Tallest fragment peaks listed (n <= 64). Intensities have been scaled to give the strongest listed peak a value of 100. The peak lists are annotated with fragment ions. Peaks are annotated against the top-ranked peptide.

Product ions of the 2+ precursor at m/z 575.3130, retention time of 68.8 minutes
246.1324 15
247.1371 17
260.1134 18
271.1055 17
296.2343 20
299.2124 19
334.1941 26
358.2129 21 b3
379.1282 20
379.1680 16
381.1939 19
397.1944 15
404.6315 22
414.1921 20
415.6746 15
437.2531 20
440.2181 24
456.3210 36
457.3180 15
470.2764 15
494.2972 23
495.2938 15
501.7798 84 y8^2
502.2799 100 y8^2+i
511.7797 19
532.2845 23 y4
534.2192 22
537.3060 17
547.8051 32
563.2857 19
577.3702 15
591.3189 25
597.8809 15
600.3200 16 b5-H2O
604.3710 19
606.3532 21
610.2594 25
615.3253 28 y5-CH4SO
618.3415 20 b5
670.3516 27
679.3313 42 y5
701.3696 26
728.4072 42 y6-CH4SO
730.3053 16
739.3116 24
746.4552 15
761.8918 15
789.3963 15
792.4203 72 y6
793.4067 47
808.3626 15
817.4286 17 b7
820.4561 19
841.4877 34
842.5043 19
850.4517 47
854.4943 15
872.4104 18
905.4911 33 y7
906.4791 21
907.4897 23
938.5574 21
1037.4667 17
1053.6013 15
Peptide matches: {"FPLLM[+15.9949]QAWK": "99%"}
Mods: oxidation on M5; Calculated monoisotopic mass: 1148.6052 Da; Error: +5.4 ppm; Source protein: Aldehyde dehydrogenase, mitochondrial (ALDH2, P05091); Location: 187-195; Measured neutral mass: 1148.611 Da; Residues the ladder does not order: Q6-A7, W8-K9

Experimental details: The sample was obtained from Homo sapiens. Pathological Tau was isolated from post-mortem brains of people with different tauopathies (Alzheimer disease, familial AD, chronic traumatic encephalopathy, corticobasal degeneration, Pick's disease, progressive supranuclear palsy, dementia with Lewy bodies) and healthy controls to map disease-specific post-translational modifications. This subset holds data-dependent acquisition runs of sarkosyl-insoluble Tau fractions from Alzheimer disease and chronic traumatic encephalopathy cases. The sample: material: cerebral cortex; clinical group: chronic traumatic encephalopathy; extract: sarkosyl-insoluble fraction. Protease: trypsin. Instrument = timsTOF Pro.